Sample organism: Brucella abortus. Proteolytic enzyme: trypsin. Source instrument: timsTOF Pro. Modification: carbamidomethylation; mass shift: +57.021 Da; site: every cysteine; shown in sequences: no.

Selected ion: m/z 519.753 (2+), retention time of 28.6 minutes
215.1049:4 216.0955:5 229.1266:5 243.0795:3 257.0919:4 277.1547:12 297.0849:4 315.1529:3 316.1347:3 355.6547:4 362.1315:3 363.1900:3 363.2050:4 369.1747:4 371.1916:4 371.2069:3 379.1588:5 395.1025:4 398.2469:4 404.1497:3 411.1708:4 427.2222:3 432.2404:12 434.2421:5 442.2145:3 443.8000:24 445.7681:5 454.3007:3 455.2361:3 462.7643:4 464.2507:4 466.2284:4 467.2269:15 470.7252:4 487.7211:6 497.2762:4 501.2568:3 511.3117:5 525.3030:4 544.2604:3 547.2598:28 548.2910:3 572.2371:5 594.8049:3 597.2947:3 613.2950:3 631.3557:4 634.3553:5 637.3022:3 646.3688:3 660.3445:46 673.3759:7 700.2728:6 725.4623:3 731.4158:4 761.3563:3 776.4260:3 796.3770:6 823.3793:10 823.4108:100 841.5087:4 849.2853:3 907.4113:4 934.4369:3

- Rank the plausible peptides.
  - SQYIDWAR, 0.99

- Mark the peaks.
  216.0955  b2
229.1266  y2-NH3
277.1547  internal-YI
362.1315  b3-NH3
379.1588  b3
432.2404  y3
467.2269  y7-H2O 2+
547.2598  y4
660.3445  y5
823.4108  y6
934.4369  y7-NH3

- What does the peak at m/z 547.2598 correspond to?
  mz=547.2598; ion=y4; description=the last 4 residues (DWAR), charge 1+

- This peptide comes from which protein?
  Ornithine carbamoyltransferase (argF, Q57F56), residues 194 to 201.

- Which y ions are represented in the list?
  y3, y4, y5 and y6.

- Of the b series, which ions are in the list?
  b2 and b3.